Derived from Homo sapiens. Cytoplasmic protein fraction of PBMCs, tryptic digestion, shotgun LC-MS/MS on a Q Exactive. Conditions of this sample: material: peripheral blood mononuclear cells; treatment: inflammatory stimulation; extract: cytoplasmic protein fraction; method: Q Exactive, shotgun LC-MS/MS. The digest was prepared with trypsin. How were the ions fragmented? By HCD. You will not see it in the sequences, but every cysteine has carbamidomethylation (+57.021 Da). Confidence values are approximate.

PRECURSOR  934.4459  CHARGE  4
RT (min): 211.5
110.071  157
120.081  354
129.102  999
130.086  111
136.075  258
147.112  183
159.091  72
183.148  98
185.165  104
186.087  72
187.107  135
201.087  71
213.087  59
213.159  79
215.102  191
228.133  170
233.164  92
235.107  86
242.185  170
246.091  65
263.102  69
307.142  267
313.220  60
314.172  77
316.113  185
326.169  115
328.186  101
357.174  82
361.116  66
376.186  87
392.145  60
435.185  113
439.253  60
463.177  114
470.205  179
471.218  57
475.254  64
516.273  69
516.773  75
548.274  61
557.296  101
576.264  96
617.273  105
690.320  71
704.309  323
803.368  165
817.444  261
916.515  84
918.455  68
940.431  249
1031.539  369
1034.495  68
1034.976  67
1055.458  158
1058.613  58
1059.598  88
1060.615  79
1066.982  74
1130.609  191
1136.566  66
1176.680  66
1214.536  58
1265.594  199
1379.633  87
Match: LKAEDFIVDVINM(ox)DYGMQEKNPIDHVSFYCK
Confidence in the match: low, 50%
Not ruled out: LKAEDFIVDVINMDYGM(ox)QEKNPIDHVSFYCK [low, 45%]
Localization is not certain.
Species: Homo sapiens
Observed mass: 3733.754 Da
Peak assignments (best match):
- 110.071: imm(H)
- 120.081: imm(F)
- 129.102: y1-H2O
- 130.086: y1-NH3
- 136.075: imm(Y)
- 147.112: y1
- 185.165: IV-CO internal
- 187.107: VS internal
- 201.087: AE internal
- 213.159: IV internal
- 215.102: VD internal
- 228.133: IN internal
- 235.107: SF internal
- 242.185: b2
- 263.102: DF internal
- 307.142: y2
- 313.220: b3
- 314.172: VDV internal
- 316.113: AED internal
- 326.169: PID internal
- 328.186: IVD internal
- 376.186: DFI internal
- 392.145: EDF internal
- 463.177: AEDF internal
- 470.205: y3
- 475.254: DFIV internal
- 516.273: b9++
- 516.773: b9++ isotope
- 557.296: b5
- 576.264: y9-NH3++
- 617.273: y4
- 690.320: y11++
- 704.309: y5
- 803.368: y6
- 817.444: b7
- 916.515: b8
- 940.431: y7
- 1031.539: b9
- 1055.458: y8
- 1130.609: b10
- 1265.594: y10
- 1379.633: y11